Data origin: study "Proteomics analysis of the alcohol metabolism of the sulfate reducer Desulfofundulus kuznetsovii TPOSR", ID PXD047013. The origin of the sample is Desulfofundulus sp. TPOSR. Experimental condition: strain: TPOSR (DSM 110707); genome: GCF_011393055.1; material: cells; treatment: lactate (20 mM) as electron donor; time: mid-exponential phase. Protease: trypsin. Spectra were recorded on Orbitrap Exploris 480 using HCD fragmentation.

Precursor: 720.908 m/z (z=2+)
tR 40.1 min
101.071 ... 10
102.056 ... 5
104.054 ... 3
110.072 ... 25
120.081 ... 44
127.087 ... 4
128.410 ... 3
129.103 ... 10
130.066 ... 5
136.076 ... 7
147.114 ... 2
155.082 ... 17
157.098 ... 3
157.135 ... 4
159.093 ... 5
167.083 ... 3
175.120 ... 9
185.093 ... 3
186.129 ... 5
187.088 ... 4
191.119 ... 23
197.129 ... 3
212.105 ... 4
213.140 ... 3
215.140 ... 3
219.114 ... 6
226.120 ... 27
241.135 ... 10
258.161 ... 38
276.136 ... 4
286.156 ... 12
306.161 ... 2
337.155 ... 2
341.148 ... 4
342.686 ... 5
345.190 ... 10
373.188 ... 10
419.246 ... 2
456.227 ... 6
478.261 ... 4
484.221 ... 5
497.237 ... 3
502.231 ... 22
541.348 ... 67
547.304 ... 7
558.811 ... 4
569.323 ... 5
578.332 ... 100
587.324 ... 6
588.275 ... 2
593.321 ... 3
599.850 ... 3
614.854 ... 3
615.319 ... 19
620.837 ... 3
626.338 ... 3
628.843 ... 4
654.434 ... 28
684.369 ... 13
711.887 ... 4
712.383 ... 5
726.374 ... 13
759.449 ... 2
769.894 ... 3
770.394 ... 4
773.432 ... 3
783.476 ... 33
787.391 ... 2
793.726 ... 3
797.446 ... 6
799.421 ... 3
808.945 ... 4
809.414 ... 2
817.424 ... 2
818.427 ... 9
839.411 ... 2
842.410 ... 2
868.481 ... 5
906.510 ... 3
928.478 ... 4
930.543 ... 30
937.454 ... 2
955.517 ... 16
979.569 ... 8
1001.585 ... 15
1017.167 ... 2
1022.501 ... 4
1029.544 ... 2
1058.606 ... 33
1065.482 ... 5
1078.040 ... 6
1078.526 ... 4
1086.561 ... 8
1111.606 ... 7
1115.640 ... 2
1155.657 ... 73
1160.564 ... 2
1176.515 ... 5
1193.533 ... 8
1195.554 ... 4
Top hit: WVPGAFEIPVVAR - 0.99
Formula: C70H105N17O16 | Matched intensity: 63% | Cleavages seen: 8 of 12 | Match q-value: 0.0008 | Protein: 6,7-dimethyl-8-ribityllumazine synthase (ribH, A0A1M6KFX8) | Termini: one end was not made by the enzyme | Residues whose order the peaks leave open: W1-V2, P9-A12
Ion assignments: 102.056 is immonium E; 120.081 is immonium F; 127.087 is internal-PG-CO; 155.082 is internal-PG; 159.093 is immonium W; 175.120 is y1+; 191.119 is internal-AF-CO; 197.129 is internal-VP; 219.114 is internal-AF; 226.120 is internal-PGA; 258.161 is a2+; 276.136 is internal-GAF; 286.156 is b2+; 373.188 is internal-PGAF; 502.231 is internal-PGAFE; 541.348 is y5+; 569.323 is y11-H2O++; 578.332 is y11++; 615.319 is internal-PGAFEI; 654.434 is y6+; 783.476 is y7+; 930.543 is y8+; 1001.585 is y9+; 1058.606 is y10+; 1155.657 is y11+